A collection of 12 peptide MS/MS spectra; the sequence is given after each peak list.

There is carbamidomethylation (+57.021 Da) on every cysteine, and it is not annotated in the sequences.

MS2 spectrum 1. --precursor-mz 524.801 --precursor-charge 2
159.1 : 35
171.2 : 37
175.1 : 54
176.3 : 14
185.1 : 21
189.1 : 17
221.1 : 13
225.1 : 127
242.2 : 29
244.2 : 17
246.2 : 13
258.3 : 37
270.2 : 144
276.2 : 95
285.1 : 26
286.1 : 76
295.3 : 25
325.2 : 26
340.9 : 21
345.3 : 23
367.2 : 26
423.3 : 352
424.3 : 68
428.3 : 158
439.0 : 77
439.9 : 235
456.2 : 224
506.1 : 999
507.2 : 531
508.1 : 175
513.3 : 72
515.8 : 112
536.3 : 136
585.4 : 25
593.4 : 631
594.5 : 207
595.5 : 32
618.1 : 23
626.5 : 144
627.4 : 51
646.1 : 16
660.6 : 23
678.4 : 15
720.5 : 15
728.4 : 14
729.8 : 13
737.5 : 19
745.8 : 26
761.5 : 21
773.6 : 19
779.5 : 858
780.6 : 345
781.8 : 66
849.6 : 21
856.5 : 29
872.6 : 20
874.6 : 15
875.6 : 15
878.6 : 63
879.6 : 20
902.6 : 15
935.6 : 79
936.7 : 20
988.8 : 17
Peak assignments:
175.1: y1 +R
276.2: y2 +T
423.3: y3 +F
536.3: y4 +L
593.4: y5 +G
779.5: y6 +W
878.6: y7 +V
439.9: y7(2+)
935.6: y8 +G
171.2: b2 +LG
270.2: b3 +V
456.2: b4 +W
513.3: b5 +G
626.5: b6 +L
874.6: b8 +FT
258.3: y2-H2O
761.5: y6-H2O
856.5: b8-H2O
242.2: a3
428.3: a4
515.8: p-H2O(2+)
159.1: imm. W
424.3: y3 isotope
594.5: y5 isotope
627.4: b6 isotope
780.6: y6 isotope
879.6: y7 isotope
936.7: y8 isotope
Assignment: LGVWGLFTR [0.99]

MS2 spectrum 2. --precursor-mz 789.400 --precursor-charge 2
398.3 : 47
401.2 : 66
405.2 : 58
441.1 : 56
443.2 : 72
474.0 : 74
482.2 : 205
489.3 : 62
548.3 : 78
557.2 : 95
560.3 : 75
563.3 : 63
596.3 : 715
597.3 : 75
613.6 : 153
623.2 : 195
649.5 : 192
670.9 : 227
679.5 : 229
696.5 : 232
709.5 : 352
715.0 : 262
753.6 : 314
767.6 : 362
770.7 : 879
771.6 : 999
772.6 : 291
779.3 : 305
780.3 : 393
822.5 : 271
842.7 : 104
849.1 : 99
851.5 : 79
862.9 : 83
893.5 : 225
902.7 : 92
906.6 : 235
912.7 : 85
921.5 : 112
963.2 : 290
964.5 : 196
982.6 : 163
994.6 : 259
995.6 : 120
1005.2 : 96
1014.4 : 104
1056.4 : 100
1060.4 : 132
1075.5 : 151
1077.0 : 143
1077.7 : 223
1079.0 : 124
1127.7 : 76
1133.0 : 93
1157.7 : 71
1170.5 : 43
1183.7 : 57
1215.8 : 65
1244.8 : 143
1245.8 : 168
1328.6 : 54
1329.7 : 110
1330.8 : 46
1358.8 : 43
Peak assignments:
482.2: y4
596.3: y5 +N
709.5: y6 +I
822.5: y7 +L
893.5: y8 +A
994.6: y9 +T
1157.7: y10 +Y
696.5: y12(2+) +FS
982.6: b9
1183.7: b11 +NS
851.5: b8-H2O
964.5: b9-H2O
1328.6: b12-H2O
1329.7: b12-NH3
780.3: p-H2O(2+)
597.3: y5 isotope
995.6: y9 isotope
1330.8: b12-NH3 isotope
Assignment: SVFSYTALINSYGR [0.99]

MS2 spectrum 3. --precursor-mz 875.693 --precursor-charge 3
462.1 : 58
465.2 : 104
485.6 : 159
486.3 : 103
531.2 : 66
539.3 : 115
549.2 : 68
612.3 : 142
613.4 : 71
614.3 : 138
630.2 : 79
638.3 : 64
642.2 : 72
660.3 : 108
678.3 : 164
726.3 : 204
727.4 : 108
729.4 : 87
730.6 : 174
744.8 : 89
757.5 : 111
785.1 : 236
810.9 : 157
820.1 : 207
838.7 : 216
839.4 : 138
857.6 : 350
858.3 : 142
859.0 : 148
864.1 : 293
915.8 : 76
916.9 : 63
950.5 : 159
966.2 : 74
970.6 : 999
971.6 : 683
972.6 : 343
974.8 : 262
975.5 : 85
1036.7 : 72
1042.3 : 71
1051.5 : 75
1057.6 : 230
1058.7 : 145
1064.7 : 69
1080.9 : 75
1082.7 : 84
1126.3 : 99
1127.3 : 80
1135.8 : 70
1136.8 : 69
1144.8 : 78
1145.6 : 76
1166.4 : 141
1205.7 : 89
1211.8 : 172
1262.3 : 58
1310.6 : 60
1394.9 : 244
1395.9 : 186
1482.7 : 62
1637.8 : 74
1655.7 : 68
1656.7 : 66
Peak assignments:
465.2: y4
726.3: y6 +NF
970.6: y8 +PF
1057.6: y9 +S
1144.8: y10 +S
630.2: y11(2+) +N
730.6: y14(2+) +GSG
838.7: y16(2+) +TD
974.8: y19(2+) +GSQ
1082.7: y21(2+) +SE
1126.3: y22(2+) +S
462.1: b5
549.2: b6 +S
678.3: b7 +E
1051.5: b11
1166.4: b12 +D
1310.6: b14 +GS
785.1: b17(2+) +GNS
1655.7: b18 +S
1080.9: b22(2+)
1211.8: b24(2+) +NF
531.2: b6-H2O
660.3: b7-H2O
1637.8: b18-H2O
612.3: y5 or b13(2+)
950.5: b10 or b20(2+)
727.4: y6 isotope
971.6: y8 isotope
1058.7: y9 isotope
1656.7: b18 isotope
Assignment: DDGSSSEGSQTDGSGNSSPFNFNFGK [0.99]

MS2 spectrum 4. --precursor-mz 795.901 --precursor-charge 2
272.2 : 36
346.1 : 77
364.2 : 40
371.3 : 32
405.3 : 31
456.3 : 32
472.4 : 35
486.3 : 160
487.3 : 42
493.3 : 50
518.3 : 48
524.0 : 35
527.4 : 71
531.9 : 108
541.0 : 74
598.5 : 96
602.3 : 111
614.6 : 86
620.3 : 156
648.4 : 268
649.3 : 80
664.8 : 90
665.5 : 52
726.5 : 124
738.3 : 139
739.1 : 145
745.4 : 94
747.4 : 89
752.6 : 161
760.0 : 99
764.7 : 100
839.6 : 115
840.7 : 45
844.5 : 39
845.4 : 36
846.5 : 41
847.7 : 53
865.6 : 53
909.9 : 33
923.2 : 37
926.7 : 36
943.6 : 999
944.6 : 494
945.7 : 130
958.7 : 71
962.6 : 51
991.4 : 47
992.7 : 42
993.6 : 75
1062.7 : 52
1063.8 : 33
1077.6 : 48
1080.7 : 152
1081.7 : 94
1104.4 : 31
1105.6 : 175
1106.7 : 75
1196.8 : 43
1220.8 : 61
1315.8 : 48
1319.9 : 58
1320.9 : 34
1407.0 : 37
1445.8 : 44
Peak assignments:
486.3: y4
747.4: y6 +NF
846.5: y7 +V
943.6: y8 +P
472.4: y8(2+)
1080.7: y9 +H
541.0: y9(2+)
614.6: y10(2+) +F
664.8: y11(2+) +T
738.3: y12(2+) +F
364.2: b3 +DFT
648.4: b5 +FH
745.4: b6 +P
844.5: b7 +V
1105.6: b9 +NF
1315.8: b11 +PL
371.3: y3-H2O
1062.7: y9-H2O
531.9: y9-H2O(2+)
493.3: b4-H2O
620.3: a5
1077.6: a9
487.3: y4 isotope
649.3: b5 isotope
944.6: y8 isotope
1063.8: y9-H2O isotope
1081.7: y9 isotope
1106.7: b9 isotope
Assignment: DFTFHPVNFPLEK [0.99]

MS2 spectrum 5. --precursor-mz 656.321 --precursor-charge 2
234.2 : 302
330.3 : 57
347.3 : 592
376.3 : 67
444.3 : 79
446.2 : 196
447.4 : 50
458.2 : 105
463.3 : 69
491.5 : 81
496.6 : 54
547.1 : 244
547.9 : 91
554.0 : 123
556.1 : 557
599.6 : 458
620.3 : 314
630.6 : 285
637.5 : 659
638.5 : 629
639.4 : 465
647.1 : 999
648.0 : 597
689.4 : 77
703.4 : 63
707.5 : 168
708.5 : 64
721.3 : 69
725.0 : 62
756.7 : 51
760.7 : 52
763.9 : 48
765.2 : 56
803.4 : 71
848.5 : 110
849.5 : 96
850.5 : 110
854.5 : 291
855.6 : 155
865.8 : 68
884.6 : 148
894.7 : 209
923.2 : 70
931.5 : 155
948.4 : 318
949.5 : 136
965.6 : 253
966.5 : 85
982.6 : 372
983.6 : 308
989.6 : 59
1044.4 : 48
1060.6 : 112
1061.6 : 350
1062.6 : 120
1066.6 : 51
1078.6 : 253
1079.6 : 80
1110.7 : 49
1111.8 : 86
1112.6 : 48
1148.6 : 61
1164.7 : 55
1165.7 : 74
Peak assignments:
234.2: y2 +SK
347.3: y3 +I
446.2: y4 +V
707.5: y6 +NF
854.5: y7 +M[+15.9949]
982.6: y8 +Q
1110.7: y9 +Q
556.1: y9(2+)
599.6: y10(2+) +S
458.2: b4
1078.6: b9
1165.7: b10 +S
689.4: y6-H2O
948.4: b8-NH3
1060.6: b9-H2O
1148.6: b10-NH3
965.6: y8-NH3 or b8
647.1: p-H2O(2+)
447.4: y4 isotope
708.5: y6 isotope
855.6: y7 isotope
949.5: b8-NH3 isotope
1079.6: b9 isotope
Assignment: NSQQM[+15.9949]NFVISK [0.99]

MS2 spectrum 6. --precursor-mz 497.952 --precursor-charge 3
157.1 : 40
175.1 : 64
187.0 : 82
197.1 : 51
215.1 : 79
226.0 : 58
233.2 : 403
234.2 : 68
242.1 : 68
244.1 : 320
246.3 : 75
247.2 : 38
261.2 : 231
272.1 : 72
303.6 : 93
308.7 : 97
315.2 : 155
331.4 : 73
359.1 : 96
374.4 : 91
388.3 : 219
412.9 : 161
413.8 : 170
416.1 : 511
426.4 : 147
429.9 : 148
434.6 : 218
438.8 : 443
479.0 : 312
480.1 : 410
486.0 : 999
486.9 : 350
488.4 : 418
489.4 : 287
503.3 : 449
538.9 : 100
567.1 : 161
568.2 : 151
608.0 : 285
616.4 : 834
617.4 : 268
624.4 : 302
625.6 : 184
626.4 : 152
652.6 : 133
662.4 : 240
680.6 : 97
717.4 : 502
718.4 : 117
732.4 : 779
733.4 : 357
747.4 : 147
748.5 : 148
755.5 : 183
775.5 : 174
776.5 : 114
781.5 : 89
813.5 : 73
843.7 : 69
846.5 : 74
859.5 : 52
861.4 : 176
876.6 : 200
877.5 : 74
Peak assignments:
244.1: y2 +PK
315.2: y3 +A
503.3: y5 +ST
616.4: y6 +L
308.7: y6(2+)
717.4: y7 +T
359.1: y7(2+)
416.1: y8(2+) +L
480.1: y9(2+) +E
242.1: b2 +LK
662.4: b5 +QYE
775.5: b6 +L
388.3: b6(2+)
876.6: b7 +T
438.8: b7(2+)
538.9: b9(2+) +LS
813.5: y8-NH3
859.5: b7-NH3
429.9: b7-H2O(2+)
617.4: y6 isotope
718.4: y7 isotope
877.5: b7 isotope
Assignment: LKQYELTLSTAPK [0.99]

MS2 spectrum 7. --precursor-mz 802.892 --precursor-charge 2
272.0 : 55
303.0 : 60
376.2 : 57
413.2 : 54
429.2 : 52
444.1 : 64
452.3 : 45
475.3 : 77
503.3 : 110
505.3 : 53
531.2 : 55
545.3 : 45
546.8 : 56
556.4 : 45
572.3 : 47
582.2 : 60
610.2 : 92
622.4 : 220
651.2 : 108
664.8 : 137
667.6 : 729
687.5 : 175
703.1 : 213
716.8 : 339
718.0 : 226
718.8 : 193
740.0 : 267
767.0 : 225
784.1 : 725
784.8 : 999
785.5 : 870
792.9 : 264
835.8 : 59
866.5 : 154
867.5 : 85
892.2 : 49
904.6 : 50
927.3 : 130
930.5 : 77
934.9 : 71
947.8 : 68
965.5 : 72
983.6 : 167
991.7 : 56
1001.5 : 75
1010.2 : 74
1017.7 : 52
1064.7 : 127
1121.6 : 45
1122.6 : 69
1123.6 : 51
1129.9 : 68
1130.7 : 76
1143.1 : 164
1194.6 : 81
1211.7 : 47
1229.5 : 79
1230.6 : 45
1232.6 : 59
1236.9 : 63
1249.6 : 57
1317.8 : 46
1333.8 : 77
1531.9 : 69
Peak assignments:
376.2: y3 +NSR
475.3: y4 +V
622.4: y5 +F
1064.7: y9
1121.6: y10 +G
1333.8: y12 +PD
667.6: y12(2+)
703.1: y13(2+) +A
785.5: b8
983.6: b10 +VV
1130.7: b11 +F
610.2: y11-H2O(2+)
866.5: b9-H2O
965.5: b10-H2O
1211.7: b12-H2O
867.5: b9-H2O isotope
Assignment: EAAPDGPM[+15.9949]VVFVNSR [0.99]

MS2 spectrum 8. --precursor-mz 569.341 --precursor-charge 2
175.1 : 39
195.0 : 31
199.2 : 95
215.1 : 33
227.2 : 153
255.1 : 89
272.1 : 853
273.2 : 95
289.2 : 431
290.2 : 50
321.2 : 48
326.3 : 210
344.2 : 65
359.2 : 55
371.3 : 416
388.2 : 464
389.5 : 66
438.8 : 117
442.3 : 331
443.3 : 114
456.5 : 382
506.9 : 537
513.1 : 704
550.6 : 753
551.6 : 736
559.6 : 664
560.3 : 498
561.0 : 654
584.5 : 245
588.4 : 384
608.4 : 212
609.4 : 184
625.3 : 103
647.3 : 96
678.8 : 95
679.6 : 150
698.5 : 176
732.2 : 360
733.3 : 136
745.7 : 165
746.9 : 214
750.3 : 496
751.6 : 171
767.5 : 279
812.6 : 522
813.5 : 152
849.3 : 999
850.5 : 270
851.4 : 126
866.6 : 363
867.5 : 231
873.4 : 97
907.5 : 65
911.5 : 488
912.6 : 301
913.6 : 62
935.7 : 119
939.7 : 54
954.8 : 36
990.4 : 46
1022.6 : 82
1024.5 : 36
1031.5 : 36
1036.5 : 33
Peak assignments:
175.1: y1 +R
272.1: y2 +P
371.3: y3 +V
442.3: y4 +A
584.5: y6 +AA
698.5: y7 +N
812.6: y8 +N
911.5: y9 +V
456.5: y9(2+)
1024.5: y10 +L
227.2: b2 +LL
326.3: b3 +V
625.3: b6 +NNA
767.5: b8 +AA
866.6: b9 +V
608.4: b6-NH3
679.6: b7-NH3
199.2: a2
513.1: y5 or y10(2+)
560.3: p-H2O(2+)
443.3: y4 isotope
813.5: y8 isotope
867.5: b9 isotope
912.6: y9 isotope
Assignment: LLVNNAAAVPR [0.99]

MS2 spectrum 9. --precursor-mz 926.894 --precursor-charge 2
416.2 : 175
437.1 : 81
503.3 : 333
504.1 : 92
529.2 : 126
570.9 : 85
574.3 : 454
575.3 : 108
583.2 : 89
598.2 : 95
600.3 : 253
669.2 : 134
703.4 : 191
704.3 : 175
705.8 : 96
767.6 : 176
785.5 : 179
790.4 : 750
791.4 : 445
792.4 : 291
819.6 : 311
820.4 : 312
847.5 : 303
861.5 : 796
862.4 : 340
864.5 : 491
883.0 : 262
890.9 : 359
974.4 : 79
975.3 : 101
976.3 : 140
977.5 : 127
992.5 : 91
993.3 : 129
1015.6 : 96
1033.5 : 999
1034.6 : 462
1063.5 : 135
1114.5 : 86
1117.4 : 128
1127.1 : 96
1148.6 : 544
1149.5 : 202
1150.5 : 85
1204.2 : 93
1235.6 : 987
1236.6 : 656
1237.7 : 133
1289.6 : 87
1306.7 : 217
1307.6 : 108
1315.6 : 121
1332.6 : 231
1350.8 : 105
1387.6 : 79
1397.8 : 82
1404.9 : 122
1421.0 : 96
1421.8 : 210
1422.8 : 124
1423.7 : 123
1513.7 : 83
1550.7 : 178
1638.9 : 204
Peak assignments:
416.2: y3 +QLR
503.3: y4 +S
574.3: y5 +A
703.4: y6 +E
790.4: y7 +S
861.5: y8 +A
976.3: y9 +D
1033.5: y10 +G
1148.6: y11 +D
1235.6: y12 +S
1306.7: y13 +A
1421.8: y14 +D
1550.7: y15 +E
819.6: y16(2+) +S
820.4: b8
992.5: b10 +GD
1063.5: b11 +A
1015.6: y10-H2O
1289.6: y13-NH3
529.2: b5-H2O
600.3: b6-H2O
974.4: b10-H2O
975.3: b10-NH3
1332.6: b14-H2O
504.1: y4 isotope
575.3: y5 isotope
791.4: y7 isotope
862.4: y8 isotope
1034.6: y10 isotope
1149.5: y11 isotope
1236.6: y12 isotope
1307.6: y13 isotope
1422.8: y14 isotope
Assignment: TNSEDASDGDASEASQLR [0.99]

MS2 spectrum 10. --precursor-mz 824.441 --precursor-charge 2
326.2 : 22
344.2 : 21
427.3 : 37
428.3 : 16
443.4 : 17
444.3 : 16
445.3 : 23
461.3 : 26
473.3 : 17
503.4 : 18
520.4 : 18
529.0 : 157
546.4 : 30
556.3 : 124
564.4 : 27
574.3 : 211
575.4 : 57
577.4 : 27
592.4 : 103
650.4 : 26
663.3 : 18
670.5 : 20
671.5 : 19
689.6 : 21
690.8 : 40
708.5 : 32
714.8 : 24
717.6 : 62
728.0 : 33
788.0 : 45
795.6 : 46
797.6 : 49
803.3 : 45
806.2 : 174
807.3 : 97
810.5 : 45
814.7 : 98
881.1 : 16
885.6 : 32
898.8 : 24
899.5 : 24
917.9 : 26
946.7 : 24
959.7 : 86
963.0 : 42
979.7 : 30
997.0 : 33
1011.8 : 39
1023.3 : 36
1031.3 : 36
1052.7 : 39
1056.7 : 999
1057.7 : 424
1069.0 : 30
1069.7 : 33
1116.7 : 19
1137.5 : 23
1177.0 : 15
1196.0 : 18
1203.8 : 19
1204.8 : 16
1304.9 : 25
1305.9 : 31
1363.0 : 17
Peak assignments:
503.4: y5
650.4: y6 +F
959.7: y9 +PIV
1056.7: y10 +P
529.0: y10(2+)
1304.9: y12 +TF
717.6: y13(2+) +E
344.2: b3 +TIE
445.3: b4 +T
592.4: b5 +F
326.2: b3-H2O
427.3: b4-H2O
574.3: b5-H2O
564.4: a5
575.4: b5-H2O isotope
1057.7: y10 isotope
Assignment: TIETFPPIVFAGEAR [0.99]

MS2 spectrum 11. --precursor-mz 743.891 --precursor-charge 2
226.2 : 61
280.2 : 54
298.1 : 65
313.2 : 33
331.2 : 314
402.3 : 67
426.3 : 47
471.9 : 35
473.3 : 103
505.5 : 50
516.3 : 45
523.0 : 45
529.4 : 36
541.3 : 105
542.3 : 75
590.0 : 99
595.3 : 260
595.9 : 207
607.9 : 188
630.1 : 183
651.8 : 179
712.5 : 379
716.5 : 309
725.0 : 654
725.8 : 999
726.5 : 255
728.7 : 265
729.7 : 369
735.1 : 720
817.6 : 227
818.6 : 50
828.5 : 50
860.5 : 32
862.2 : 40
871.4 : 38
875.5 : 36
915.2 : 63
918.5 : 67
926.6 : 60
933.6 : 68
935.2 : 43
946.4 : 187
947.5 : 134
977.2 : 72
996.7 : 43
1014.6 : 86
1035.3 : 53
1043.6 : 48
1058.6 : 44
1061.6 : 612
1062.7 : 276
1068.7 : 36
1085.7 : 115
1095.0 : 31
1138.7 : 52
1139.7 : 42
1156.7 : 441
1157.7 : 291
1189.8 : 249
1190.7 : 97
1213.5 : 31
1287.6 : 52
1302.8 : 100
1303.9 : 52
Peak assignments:
331.2: y3 +PSK
402.3: y4 +A
473.3: y5 +A
716.5: y8 +GSV
817.6: y9 +T
946.4: y10 +E
1061.6: y11 +D
1189.8: y12 +K
595.3: y12(2+)
1302.8: y13 +I
651.8: y13(2+)
298.1: b3 +SPI
426.3: b4 +K
541.3: b5 +D
828.5: b8 +ETG
1014.6: b10 +SV
1085.7: b11 +A
1156.7: b12 +A
313.2: y3-H2O
1043.6: y11-H2O
280.2: b3-H2O
996.7: b10-H2O
1068.7: b11-NH3
1138.7: b12-H2O
735.1: p-H2O(2+)
818.6: y9 isotope
947.5: y10 isotope
1062.7: y11 isotope
1157.7: b12 isotope
1190.7: y12 isotope
1303.9: y13 isotope
Assignment: SPIKDETGSVAAPSK [0.99]

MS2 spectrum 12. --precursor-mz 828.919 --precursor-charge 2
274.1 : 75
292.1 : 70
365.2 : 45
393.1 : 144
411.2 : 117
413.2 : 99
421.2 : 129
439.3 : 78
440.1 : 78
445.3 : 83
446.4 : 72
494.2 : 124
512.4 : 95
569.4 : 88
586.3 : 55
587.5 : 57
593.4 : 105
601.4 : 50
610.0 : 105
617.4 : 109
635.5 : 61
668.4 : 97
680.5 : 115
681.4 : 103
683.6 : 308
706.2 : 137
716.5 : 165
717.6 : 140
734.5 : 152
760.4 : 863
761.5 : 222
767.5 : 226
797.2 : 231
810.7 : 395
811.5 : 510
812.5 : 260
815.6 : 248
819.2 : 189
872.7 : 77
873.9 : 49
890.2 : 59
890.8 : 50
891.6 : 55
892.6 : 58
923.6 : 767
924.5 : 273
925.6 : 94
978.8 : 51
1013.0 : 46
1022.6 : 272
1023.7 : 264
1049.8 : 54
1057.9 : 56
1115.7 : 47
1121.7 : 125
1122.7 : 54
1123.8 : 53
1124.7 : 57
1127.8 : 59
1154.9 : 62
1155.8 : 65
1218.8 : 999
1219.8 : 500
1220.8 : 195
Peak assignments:
365.2: y3 +M[+15.9949]AK
494.2: y4 +E
593.4: y5 +V
680.5: y6 +S
767.5: y7 +S
923.6: y9 +VG
1022.6: y10 +V
1121.7: y11 +V
1218.8: y12 +P
610.0: y12(2+)
683.6: y13(2+) +F
292.1: b3 +FGS
439.3: b4 +F
635.5: b6 +PV
734.5: b7 +V
890.8: b9 +VG
274.1: b3-H2O
421.2: b4-H2O
617.4: b6-H2O
716.5: b7-H2O
815.6: b8-H2O
872.7: b9-H2O
411.2: a4
924.5: y9 isotope
1122.7: y11 isotope
1219.8: y12 isotope
Assignment: FGSFPVVVGSSVEM[+15.9949]AK [0.99]

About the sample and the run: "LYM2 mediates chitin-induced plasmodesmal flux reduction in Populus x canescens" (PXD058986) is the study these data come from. Derived from Populus tremula x Populus alba. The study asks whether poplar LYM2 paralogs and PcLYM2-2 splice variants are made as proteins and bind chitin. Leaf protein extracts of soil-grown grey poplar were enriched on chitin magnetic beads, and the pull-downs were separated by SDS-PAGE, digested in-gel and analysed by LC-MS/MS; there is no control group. The enzyme used for digestion was trypsin. The experiment used LTQ Orbitrap Velos as its mass spectrometer. Expect fragment mass errors of up to 0.5 m/z.